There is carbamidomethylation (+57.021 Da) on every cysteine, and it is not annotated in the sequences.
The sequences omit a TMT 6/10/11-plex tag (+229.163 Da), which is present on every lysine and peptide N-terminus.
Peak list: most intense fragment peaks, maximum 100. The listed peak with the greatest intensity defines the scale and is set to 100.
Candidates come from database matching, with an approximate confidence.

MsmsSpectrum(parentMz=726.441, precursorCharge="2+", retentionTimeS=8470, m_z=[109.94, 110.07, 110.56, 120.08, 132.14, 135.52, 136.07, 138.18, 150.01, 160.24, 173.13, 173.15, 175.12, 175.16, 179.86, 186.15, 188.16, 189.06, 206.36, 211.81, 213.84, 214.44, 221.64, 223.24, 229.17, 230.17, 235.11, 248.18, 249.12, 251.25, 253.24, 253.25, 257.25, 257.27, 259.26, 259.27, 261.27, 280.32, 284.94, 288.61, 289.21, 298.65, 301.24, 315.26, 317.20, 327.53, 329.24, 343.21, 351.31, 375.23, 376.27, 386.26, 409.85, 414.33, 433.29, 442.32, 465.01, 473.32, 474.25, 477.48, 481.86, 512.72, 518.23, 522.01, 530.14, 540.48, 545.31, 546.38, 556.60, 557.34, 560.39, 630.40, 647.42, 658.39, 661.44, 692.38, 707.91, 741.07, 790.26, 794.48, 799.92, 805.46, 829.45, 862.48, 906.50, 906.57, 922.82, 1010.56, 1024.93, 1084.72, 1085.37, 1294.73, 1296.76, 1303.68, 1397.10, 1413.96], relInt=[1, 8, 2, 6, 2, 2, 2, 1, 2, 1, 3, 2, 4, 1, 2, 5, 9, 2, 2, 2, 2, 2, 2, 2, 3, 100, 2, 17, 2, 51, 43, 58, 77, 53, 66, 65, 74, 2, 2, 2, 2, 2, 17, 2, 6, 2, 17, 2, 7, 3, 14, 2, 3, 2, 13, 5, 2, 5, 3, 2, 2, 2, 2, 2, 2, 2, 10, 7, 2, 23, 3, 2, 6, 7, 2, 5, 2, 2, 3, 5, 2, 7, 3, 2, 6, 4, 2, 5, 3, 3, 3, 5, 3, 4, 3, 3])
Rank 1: VLDTFTIGK
Reliability: 0.99
Other contenders: none
Chemical formula: C62[13C]8H116N12[15N]2O18; Explained intensity: 26%; Backbone bonds with an ion: 8 of 8; Species: Mytilus galloprovincialis; Neutral mass: 1450.867 Da
Assignments: 376.27 (y(1)), 433.29 (y(2)), 546.38 (y(3)), 647.42 (y(4)), 794.48 (y(5)), 1010.56 (y(7)), 329.24 (b(1)), 442.32 (b(2)), 557.34 (b(3)), 658.39 (b(4)), 805.46 (b(5)), 906.50 (b(6)), 630.40 (y(4)-NH3), 301.24 (a(1)), 414.33 (a(2)), 120.08 (immonium F), 230.17 (intact tag)

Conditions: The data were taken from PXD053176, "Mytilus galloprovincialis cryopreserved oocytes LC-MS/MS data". The sample analysed here came from Mytilus galloprovincialis. Conditions of this sample: material: oocytes; multiplexed conditions: seawater control, DMSO 1.5 M, ethylene glycol 1.5 M, each cryoprotectant with flash freezing or monitored slow freezing; fraction: 7. Digestion enzyme: trypsin. The peptides were measured on LTQ Orbitrap Elite.